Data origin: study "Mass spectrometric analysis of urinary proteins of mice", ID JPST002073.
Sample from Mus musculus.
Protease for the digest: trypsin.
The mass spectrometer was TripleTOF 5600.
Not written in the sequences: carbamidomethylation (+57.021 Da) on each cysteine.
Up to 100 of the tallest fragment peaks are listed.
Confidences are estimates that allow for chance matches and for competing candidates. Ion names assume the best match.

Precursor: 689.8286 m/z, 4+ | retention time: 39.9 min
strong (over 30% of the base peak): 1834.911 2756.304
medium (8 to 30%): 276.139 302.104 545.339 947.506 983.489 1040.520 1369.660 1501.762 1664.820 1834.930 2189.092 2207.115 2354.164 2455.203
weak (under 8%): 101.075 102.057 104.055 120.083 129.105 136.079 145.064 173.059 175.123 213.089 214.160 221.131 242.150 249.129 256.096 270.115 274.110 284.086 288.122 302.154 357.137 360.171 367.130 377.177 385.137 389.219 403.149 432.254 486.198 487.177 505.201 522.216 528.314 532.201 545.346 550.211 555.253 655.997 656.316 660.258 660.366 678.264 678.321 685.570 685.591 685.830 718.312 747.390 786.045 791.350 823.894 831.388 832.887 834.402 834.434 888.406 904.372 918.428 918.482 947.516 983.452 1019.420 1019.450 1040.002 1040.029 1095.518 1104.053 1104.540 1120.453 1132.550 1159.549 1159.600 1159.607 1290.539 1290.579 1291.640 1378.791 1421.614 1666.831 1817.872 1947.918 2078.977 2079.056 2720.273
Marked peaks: 432.254 is y3 +KER | 545.339 is y4 +I | 660.366 is y5 +D | 747.390 is y6 +S | 834.434 is y7 +S | 947.516 is y8 +L | 1159.600 is y10 +PD | 1501.762 is y13 +GRE | 1664.820 is y14 +Y | 1834.930 is y16 +GL | 983.489 is y17++ +M | 655.997 is y17+++ | 2079.056 is y18 +L | 1040.029 is y18++ | 2207.115 is y19 +Q | 1104.053 is y19++ | 2354.164 is y20 +F | 2455.203 is y21 +T | 173.059 is b2 +DG | 302.104 is b3 +E | 403.149 is b4 +T | 550.211 is b5 +F | 678.264 is b6 +Q | 791.350 is b7 +L | 528.314 is y4-NH3 | 1817.872 is y16-NH3 | 2189.092 is y19-H2O | 284.086 is b3-H2O | 385.137 is b4-H2O | 532.201 is b5-H2O | 660.258 is b6-H2O | 904.372 is b8-H2O | 2078.977 is b19-H2O | 522.216 is a5 | 685.570 is parent-NH3++++ | 2756.304 is parent | 213.089 is int(PD) | 242.150 is int(QL) | 302.154 is int(LMG) | 389.219 is int(FQL) | 104.055 is immonium M | 120.083 is immonium F
Likeliest peptide: DGETFQLMGLYGREPDLSSDIKER
Reliability: almost certain, 99%
Mods: none
Elemental formula: C118H186N32O42S
Calculated mass: 2755.3123 Da
Mass error: -9.8 ppm
Matched intensity: 62%
Backbone bonds with an ion: 16 of 23
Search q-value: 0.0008
Measured neutral mass: 2755.285 Da